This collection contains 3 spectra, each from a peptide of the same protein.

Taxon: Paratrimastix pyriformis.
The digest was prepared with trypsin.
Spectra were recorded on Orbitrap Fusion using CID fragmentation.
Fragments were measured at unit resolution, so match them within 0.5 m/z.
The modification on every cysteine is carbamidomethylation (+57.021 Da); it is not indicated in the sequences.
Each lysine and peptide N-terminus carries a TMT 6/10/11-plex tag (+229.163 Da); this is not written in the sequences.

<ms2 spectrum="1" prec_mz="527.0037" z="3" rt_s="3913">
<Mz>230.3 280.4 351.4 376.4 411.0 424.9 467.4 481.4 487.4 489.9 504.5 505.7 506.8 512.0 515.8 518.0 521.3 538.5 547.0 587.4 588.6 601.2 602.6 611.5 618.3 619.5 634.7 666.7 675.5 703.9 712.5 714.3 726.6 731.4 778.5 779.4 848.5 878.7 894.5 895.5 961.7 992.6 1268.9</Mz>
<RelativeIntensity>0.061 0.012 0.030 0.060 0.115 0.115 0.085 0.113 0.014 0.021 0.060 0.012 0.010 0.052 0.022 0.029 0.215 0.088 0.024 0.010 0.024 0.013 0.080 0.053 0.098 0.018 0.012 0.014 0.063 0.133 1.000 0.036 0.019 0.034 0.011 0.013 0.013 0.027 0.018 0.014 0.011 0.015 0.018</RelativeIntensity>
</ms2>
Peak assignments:
mz,ion
376.4,y1 +K
504.5,y2 +Q
618.3,y3 +N
731.4,y4 +L
878.7,y5 +F
992.6,y7 +GG
351.4,b3^2 +KGG
424.9,b4^2 +F
961.7,b5 +L
481.4,b5^2
538.5,b6^2 +N
602.6,b7^2 +Q
521.3,precursor-H2O^3
619.5,y3 13C
Candidate: KGGFLNQK
Conf.: 99%

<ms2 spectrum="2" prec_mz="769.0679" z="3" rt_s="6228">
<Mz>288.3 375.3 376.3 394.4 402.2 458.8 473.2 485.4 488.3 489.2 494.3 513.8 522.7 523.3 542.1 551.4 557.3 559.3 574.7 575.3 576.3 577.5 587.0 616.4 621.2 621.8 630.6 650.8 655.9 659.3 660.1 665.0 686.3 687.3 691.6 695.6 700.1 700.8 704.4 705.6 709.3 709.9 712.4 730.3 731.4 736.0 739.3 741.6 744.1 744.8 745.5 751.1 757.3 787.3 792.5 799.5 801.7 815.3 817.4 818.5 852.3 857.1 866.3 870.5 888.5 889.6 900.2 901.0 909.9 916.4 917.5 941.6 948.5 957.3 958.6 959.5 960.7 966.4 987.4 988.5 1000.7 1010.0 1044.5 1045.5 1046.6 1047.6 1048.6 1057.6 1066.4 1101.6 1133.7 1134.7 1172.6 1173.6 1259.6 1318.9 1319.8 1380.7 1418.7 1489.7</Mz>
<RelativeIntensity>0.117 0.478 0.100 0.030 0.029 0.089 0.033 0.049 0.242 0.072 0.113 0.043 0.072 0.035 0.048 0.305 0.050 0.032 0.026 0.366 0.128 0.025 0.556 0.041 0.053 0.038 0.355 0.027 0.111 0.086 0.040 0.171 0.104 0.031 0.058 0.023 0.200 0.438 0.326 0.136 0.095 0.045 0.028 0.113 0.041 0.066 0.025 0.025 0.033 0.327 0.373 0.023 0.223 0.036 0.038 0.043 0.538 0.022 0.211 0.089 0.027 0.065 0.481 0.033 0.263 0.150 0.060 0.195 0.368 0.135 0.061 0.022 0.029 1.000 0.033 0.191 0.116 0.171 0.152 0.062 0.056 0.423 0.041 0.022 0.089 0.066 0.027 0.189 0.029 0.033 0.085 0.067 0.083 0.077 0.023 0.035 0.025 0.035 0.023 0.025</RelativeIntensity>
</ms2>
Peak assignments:
mz,ion
375.3,y3 +SLR
488.3,y4 +L
575.3,y5 +S
704.4,y6 +E
817.4,y7 +L
959.5,y9 +AA
1046.6,y10 +S
1133.7,y11 +S
660.1,y14^2 +GGA
402.2,b2 +AT
473.2,b3 +A
659.3,b5 +GE
730.3,b6 +A
787.3,b7 +G
916.4,b8 +E
458.8,b8^2
987.4,b9 +A
494.3,b9^2
1044.5,b10 +G
1101.6,b11 +G
551.4,b11^2
1172.6,b12 +A
587.0,b12^2
1259.6,b13 +S
630.6,b13^2
709.3,b15^2 +SA
744.8,b16^2 +A
801.7,b17^2 +L
866.3,b18^2 +E
909.9,b19^2 +S
966.4,b20^2 +L
1010.0,b21^2 +S
557.3,y5-H2O
799.5,y7-H2O
870.5,y8-H2O
941.6,y9-H2O
712.4,b6-H2O
665.0,b14-H2O^2
288.3,y2 or y5^2
686.3,y6-H2O or y15-H2O^2
376.3,y3 13C
489.2,y4 13C
576.3,y5 13C
731.4,b6 13C
818.5,y7 13C
917.5,b8 13C
960.7,y9 13C
988.5,b9 13C
1045.5,b10 13C
1047.6,y10 13C
1134.7,y11 13C
1173.6,b12 13C
Candidate: ATAGEAGEAGGASSAALESLSLR
Conf.: 99%

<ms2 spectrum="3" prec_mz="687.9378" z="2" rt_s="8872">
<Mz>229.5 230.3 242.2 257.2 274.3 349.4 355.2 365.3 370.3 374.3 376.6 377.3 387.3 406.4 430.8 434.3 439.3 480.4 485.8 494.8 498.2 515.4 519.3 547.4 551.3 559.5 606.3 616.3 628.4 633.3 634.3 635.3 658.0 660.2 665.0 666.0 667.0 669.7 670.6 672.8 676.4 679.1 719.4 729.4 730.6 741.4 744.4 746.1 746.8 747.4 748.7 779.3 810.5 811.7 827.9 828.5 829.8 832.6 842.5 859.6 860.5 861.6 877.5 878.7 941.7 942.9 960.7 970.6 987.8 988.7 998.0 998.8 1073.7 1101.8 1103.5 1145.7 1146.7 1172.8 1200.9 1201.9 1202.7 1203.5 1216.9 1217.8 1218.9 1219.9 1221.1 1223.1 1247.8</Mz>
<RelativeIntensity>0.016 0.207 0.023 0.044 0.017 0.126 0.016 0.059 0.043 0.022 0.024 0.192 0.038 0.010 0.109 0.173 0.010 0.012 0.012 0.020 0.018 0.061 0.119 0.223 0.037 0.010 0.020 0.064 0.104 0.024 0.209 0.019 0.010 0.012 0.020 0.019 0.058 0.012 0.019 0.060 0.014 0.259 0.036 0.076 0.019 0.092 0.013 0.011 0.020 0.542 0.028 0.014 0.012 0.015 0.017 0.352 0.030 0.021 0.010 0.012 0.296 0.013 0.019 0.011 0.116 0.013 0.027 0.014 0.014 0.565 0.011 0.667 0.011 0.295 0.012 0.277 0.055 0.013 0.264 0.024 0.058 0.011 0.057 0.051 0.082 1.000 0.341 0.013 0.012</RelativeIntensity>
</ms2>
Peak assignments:
mz,ion
387.3,y3 +IVR
515.4,y4 +Q
628.4,y5 +L
741.4,y6 +L
828.5,y7 +S
941.7,y8 +L
998.8,y9 +G
377.3,b1 +F
434.3,b2 +G
547.4,b3 +L
634.3,b4 +S
747.4,b5 +L
860.5,b6 +L
988.7,b7 +Q
1101.8,b8 +I
1200.9,b9 +V
257.2,y2-NH3
370.3,y3-NH3
616.3,b4-H2O
729.4,b5-H2O
349.4,a1
519.3,a3
606.3,a4
719.4,a5
832.6,a6
960.7,a7
679.1,precursor-H2O^2
635.3,b4 13C
730.6,b5-H2O 13C
861.6,b6 13C
942.9,y8 13C
1201.9,b9 13C
Candidate: FGLSLLQIVR
Conf.: 99%

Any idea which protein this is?
Highly reducing polyketide synthase sdnO (PAPYR_8743, A0ABQ8UFG9).